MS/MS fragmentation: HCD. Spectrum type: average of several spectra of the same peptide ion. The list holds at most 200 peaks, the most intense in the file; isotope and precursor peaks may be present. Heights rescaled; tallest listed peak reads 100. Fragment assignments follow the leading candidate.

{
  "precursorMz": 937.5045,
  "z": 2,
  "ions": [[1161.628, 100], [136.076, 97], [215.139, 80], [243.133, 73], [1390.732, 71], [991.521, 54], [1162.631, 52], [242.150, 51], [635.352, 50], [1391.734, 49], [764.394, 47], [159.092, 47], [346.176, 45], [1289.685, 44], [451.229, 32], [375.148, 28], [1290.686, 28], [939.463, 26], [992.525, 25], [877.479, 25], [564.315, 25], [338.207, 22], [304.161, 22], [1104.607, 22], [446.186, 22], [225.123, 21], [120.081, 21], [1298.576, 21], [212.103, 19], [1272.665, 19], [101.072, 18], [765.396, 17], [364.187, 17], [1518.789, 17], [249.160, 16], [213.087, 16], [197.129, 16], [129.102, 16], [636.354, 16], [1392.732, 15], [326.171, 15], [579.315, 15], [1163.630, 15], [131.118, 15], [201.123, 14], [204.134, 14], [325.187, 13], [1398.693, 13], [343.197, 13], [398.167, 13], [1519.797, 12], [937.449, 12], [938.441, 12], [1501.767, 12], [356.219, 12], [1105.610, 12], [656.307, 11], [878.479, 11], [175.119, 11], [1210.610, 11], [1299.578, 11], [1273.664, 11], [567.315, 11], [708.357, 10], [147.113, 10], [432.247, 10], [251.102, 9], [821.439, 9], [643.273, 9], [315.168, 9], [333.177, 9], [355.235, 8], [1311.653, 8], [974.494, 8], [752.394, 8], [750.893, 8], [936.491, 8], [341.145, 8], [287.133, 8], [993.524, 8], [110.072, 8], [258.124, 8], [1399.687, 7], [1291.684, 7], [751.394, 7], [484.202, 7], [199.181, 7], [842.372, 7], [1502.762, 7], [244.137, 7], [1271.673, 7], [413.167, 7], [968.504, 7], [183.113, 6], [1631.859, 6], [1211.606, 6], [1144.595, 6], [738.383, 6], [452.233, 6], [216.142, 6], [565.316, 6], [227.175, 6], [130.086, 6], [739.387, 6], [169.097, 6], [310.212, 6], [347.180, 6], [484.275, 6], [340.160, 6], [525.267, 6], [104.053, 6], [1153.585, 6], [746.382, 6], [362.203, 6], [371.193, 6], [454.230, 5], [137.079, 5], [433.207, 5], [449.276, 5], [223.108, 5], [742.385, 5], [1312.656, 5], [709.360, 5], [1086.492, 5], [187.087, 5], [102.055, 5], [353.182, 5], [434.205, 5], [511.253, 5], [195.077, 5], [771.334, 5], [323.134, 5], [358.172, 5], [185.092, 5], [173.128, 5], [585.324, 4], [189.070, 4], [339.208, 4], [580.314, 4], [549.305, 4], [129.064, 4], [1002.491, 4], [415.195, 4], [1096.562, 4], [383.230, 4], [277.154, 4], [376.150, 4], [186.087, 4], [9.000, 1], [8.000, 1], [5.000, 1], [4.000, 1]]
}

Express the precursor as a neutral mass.
Neutral mass = 2 × (m/z − 1.00728) = 1872.994 Da.

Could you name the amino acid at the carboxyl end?
Glutamate, written E.

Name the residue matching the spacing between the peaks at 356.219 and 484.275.
For a gap of 128.056, the match is glutamine (Q), with residue mass 128.059.

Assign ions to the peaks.
y(10) 1161.628
a(2) 215.139
b(2) 243.133
y(12) 1390.732
y(8) 991.521
y(10) M+1 1162.631
internal LQ 242.150
y(5) 635.352
y(12) M+1 1391.734
y(6) 764.394
y(11) 1289.685
y(3) 451.229
y(11) M+1 1290.686
y(8) M+1 992.525
y(7) 877.479
y(4) 564.315
b(3)-H2O 338.207
y(2) 304.161
y(9) 1104.607
b(2)-H2O 225.123
F immonium 120.081
y(11)-NH3 1272.665
Q immonium 101.072
y(6) M+1 765.396
y(13) 1518.789
y(5) M+1 636.354
y(12) M+2 1392.732
y(10) M+2 1163.630
internal LQT-H2O 325.187
internal LQT 343.197
y(13) M+1 1519.797
y(13)-NH3 1501.767
b(3) 356.219
y(9) M+1 1105.610
y(7) M+1 878.479
y(11)-NH3 M+1 1273.664
b(5)-H2O 567.315
internal ILQ 355.235
y(8)-NH3 974.494
b(7)-H2O 752.394
y(13)-H2O^2 750.893
y(2)-NH3 287.133
y(8) M+2 993.524
y(11) M+2 1291.684
y(13)-H2O^2 M+1 751.394
internal IL-CO 199.181
y(13)-NH3 M+1 1502.762
b(2) M+1 244.137
y(11)-H2O 1271.673
y(14) 1631.859
y(10)-NH3 1144.595
y(3) M+1 452.233
a(2) M+1 216.142
y(4) M+1 565.316
internal IL 227.175
b(4) 484.275
internal QTQ-H2O 340.160
y(6)-H2O 746.382
a(1) 102.055
y(3)-NH3 434.205
internal QTQ 358.172
b(5) 585.324
b(3)-H2O M+1 339.208
internal QTQG 415.195
internal QG 186.087

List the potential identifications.
EILQTQGLNIEALFRE
ID confidence: almost certain, 99%
Competing matches: nothing close

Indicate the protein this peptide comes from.
RNA polymerase sigma factor RpoS (rpoS, P13445), residues 315 to 330.